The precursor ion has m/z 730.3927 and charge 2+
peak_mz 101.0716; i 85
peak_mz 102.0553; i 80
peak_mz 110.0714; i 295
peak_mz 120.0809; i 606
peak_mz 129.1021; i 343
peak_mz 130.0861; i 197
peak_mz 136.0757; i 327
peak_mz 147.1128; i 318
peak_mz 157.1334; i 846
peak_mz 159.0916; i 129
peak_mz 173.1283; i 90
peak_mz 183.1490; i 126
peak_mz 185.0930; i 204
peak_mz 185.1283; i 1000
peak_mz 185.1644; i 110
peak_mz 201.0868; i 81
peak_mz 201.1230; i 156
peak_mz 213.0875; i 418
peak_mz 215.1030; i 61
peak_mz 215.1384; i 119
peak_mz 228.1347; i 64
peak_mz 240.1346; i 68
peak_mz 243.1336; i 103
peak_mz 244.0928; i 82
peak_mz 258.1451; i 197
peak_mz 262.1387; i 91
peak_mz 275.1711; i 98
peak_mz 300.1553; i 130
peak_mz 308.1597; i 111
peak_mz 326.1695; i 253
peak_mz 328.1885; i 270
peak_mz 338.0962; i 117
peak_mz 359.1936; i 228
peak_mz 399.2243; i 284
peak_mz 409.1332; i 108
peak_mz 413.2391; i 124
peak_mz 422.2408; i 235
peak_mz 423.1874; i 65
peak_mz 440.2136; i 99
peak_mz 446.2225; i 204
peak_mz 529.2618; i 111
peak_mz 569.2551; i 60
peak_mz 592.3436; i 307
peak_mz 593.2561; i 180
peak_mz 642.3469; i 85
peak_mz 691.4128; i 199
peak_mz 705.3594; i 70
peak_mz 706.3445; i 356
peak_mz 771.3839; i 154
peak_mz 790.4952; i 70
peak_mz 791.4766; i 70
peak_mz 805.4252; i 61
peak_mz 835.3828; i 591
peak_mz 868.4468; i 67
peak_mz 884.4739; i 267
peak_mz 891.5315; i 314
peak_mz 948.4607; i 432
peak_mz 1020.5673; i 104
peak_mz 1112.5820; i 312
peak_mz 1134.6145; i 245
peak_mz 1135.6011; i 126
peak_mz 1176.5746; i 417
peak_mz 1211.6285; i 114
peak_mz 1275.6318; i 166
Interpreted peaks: -
Suggested sequence: not identified

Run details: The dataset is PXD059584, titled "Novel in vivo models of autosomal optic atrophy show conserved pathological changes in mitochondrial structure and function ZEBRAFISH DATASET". The biological material was derived from Danio rerio. Cleaved with trypsin. MS used: Q Exactive. Note that fragments of known charge are reported as if singly charged.